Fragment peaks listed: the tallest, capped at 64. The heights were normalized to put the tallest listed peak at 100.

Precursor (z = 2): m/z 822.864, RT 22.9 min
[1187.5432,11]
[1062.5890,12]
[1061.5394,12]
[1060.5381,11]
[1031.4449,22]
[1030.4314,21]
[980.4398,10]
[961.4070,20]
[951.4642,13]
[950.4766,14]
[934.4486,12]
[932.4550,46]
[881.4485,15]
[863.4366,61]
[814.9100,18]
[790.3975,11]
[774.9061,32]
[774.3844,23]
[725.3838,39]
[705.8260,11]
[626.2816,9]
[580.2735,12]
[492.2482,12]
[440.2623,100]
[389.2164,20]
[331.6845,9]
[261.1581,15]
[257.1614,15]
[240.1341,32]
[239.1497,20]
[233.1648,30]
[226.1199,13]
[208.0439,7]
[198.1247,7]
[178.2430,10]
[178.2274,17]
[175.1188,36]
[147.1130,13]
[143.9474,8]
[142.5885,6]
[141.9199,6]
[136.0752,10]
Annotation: 175.1188 is y1 | 440.2623 is y4 | 961.4070 is y8 | 261.1581 is b2 | 389.2164 is b3 | 863.4366 is y8-H3PO4 | 1030.4314 is y9-H3PO4 | 233.1648 is a2
Peptide candidates:
1. FLQKS[Phospho]PEQS[Phospho]PPAR, probability 99%
Calculated mass: 1643.7110 Da
Intensity explained: 37%
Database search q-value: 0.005
Measured neutral mass: 1643.713 Da

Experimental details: The biological source of the sample is Mus musculus. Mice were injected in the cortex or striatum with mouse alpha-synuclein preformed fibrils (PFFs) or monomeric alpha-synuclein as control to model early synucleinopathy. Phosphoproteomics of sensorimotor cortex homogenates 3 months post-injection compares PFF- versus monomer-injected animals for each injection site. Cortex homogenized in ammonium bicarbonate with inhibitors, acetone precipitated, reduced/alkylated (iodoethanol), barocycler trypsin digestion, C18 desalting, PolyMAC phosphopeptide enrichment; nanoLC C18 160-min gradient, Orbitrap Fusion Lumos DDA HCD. Sample conditions: strain: C57; material: sensorimotor cortex homogenate; treatment: monomeric alpha-synuclein (control); time: 3 months post-injection; extract: phosphopeptide enrichment (PolyMAC). Enzymatic digestion was performed using trypsin. Instrument and fragmentation method: Orbitrap Fusion Lumos, HCD.